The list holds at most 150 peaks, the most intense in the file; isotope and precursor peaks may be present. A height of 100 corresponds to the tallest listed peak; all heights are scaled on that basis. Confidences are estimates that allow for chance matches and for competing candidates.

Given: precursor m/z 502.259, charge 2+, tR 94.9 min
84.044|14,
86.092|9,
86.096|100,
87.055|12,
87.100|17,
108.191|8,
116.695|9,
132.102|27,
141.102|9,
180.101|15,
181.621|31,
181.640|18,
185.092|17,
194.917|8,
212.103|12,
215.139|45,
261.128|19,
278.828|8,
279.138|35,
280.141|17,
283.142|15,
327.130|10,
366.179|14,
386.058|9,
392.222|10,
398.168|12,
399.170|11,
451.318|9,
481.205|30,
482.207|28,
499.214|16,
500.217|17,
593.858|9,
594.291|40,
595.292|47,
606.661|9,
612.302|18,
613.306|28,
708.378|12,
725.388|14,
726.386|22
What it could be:
- DPNATIIM(+15.99)L: 0.99
Calculated mass: 1002.5056 Da
Cleavages seen: 6 of 8
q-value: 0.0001
Neutral mass: 1002.503 Da
Fragment assignments: 132.102 is y1 +L; 279.138 is y2 +M(+15.99); 392.222 is y3 +I; 327.130 is b3 +DPN; 398.168 is b4 +A; 499.214 is b5 +T; 612.302 is b6 +I; 725.388 is b7 +I; 215.139 is y2-CH4SO; 261.128 is y2-H2O; 481.205 is b5-H2O; 594.291 is b6-H2O; 185.092 is a2; 212.103 is internal-PN; 283.142 is internal-PNA; 86.096 is immonium L/I; 87.055 is immonium N; 87.100 is immonium L/I 13C

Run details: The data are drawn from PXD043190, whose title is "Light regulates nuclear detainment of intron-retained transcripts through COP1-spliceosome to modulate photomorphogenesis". The analysed material came from Arabidopsis thaliana. The proteins had been digested by trypsin. Instrument = Orbitrap Fusion; fragmentation = HCD.